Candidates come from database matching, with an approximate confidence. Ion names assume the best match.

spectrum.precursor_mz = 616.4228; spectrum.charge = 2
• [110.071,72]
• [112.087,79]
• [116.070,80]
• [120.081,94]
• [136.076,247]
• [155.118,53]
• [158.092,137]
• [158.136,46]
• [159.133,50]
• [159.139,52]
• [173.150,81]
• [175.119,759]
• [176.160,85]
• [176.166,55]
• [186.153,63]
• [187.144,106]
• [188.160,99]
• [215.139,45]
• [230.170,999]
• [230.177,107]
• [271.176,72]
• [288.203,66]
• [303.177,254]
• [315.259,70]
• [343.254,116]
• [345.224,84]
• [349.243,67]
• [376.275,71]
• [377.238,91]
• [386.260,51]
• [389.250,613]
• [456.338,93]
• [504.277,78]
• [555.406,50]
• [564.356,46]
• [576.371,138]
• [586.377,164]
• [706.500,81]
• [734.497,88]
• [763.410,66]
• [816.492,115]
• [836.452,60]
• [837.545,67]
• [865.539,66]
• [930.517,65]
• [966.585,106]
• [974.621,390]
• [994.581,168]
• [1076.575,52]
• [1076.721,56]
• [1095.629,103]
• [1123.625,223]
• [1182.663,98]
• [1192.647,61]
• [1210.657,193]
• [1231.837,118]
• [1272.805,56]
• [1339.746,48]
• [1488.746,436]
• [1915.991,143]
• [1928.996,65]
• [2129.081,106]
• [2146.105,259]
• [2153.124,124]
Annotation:
- cleaved tag, 230.170
- a1, 315.259
- b1, 343.254
- y1, 376.275
- b2, 456.338
- b3, 555.406
- y3, 564.356
- p, 1231.837
Ranking:
- (tmt)-ILVITSK(tmt) [tentative]
- (tmt)-ISVK(tmt)GIR as its M+1 isotope [doubtful]
More than one sequence is compatible with the scan.
Observed mass: 1230.831 Da

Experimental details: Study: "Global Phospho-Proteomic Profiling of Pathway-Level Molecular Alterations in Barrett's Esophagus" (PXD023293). The sample was taken from Homo sapiens. Experimental condition: material: esophageal biopsy; multiplexed: Barrett's esophagus, paired adjacent normal and non-Barrett's control biopsies. The digest was prepared with trypsin. The spectra were recorded on Q Exactive HF-X. Multiply charged fragments may be listed at their singly charged m/z, since the data were charge-deconvoluted.